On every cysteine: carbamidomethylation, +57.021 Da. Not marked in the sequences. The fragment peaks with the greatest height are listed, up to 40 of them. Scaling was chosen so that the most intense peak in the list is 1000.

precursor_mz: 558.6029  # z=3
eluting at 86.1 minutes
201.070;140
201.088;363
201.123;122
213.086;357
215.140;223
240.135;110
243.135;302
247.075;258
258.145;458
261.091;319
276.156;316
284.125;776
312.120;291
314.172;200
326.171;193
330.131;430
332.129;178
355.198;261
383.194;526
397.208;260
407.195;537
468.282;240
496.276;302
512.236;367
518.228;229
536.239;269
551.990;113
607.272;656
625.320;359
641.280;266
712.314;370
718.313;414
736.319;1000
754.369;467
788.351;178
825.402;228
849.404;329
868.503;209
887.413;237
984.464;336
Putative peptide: LPDAVEEAIEAEMEK
Chance of being right: 99%
Close rivals: none found
Molecular formula: C71H116N16O28S | Theoretical neutral mass: 1672.7866 Da | Error: +0.2 ppm | Explained intensity: 82% | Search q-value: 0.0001 | Measured neutral mass: 1672.787 Da | Order taken from the database: L1-D3, E14-K15
Marked peaks: 201.088 (internal EA) | 213.086 (internal PD) | 215.140 (internal IE-CO) | 243.135 (internal IE) | 258.145 (y2-H2O) | 261.091 (internal EM) | 276.156 (y2) | 284.125 (internal PDA) | 312.120 (internal EEA-H2O) | 314.172 (internal EAI) | 326.171 (b3) | 330.131 (internal EEA) | 332.129 (internal AEM) | 383.194 (internal PDAV) | 397.208 (b4) | 407.195 (y3) | 468.282 (a5) | 496.276 (b5) | 512.236 (internal PDAVE) | 518.228 (y4-H2O) | 536.239 (y4) | 607.272 (y5) | 625.320 (b6) | 641.280 (internal PDAVEE) | 718.313 (y6-H2O) | 736.319 (y6) | 754.369 (b7) | 825.402 (b8) | 849.404 (y7)

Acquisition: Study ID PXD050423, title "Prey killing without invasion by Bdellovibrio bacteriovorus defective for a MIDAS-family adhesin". Experimental condition: organism: Escherichia coli prey with Bdellovibrio bacteriovorus predator; strain: B. bacteriovorus HD100 Δbd0875 on E. coli S17-1; material: empty bdelloplasts enriched by Percoll gradient; genotype: predator deletion of bd0875 (MIDAS adhesin). The proteins underwent trypsin digestion. The peptide ions were fragmented by HCD; the mass spectrometer was Q Exactive.